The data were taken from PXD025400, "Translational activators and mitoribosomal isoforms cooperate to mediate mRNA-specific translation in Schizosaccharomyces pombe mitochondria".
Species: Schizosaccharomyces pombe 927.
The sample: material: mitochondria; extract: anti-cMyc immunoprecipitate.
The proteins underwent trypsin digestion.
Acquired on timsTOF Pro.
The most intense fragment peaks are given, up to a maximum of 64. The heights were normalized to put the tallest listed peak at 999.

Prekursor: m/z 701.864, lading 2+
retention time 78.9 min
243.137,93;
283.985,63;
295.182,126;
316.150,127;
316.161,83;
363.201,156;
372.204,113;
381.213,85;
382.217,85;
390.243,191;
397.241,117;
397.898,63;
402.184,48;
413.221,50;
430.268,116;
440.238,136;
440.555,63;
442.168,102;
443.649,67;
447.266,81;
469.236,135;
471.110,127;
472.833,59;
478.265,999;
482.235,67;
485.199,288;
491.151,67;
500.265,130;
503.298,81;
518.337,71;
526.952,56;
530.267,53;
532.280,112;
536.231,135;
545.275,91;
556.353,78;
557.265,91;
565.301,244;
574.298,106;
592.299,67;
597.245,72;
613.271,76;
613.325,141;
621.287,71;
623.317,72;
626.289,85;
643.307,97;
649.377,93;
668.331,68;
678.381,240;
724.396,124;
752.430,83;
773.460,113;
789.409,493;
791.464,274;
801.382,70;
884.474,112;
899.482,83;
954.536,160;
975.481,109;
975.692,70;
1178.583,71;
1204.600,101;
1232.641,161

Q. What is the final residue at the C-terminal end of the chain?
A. It is lysine (K).

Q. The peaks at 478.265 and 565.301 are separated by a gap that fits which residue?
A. The spacing of 87.036 matches serine (S), whose residue mass is 87.032.

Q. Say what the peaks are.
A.
mz,ion
381.213,y(3) +SFK
478.265,y(4) +P
565.301,y(5) +S
678.381,y(6) +I
791.464,y(7) +L
954.536,y(8) +Y
1232.641,y(10) +YD
363.201,y(3)-H2O
773.460,y(7)-H2O
316.161,b(3)-H2O

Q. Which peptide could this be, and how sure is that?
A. VAYDYLISPSFK - 0.99

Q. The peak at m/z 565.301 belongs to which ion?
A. The signal at m/z 565.301 is annotated y(5): the last 5 residues (SPSFK), charge 1+.

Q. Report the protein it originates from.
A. 1,3-beta-glucan synthase component bgs3 (bgs3, Q9P377), residues 303 to 314.

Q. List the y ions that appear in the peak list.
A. y3, y4, y5, y6, y7, y8 and y10.

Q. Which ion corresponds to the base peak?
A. Assignment for m/z 478.265: y(4), i.e. the last 4 residues (PSFK), charge 1+.